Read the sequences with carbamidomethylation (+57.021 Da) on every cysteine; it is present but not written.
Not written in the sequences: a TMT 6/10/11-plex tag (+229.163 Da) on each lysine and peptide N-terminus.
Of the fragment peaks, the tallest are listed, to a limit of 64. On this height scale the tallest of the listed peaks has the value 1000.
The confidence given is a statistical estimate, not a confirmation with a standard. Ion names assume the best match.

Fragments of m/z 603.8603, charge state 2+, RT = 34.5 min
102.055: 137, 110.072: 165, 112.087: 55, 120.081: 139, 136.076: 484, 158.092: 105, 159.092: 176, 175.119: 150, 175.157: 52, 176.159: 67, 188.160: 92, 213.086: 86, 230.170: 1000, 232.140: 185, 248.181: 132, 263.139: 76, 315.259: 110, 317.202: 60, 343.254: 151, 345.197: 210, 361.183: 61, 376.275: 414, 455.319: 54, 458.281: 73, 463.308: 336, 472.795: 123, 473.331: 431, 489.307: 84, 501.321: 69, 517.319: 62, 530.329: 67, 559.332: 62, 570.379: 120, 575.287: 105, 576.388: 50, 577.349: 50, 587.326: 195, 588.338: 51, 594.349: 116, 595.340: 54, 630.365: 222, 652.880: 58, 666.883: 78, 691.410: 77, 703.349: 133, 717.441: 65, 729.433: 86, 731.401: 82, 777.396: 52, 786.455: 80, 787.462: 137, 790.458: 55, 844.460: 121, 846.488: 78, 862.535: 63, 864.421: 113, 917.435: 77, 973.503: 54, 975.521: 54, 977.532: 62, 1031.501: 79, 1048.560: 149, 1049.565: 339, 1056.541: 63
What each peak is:
376.275: y_1
577.349: y_3
345.197: b_1
458.281: b_2
559.332: b_3
630.365: b_4
317.202: a_1
595.340: prec-NH3++
230.170: whole tag
Top candidate: DLTASNK
P(correct): 0.90
Lower-ranked matches: n/a
Modifications: only the fixed ones; Theoretical neutral mass: 1205.7021 Da; Error: +3.2 ppm; Explained intensity: 25%; Bonds covered: 5 of 6; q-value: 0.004; Source protein: Potassium channel subfamily K member 12 (KCNK12, Q9HB15); Stretches of unproven order: S5-N6

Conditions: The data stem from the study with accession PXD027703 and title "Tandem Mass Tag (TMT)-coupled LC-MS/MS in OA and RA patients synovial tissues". Sampled organism(s): Homo sapiens. Quantitative proteomics comparing synovial tissue from rheumatoid arthritis and osteoarthritis patients undergoing joint replacement. Patient samples were pooled into three groups per disease, TMT-labelled, combined into one multiplex and fractionated by high pH reversed phase; each run is one fraction of the mixed sample. For digestion, trypsin was used. Instrument and fragmentation method: Q Exactive, HCD.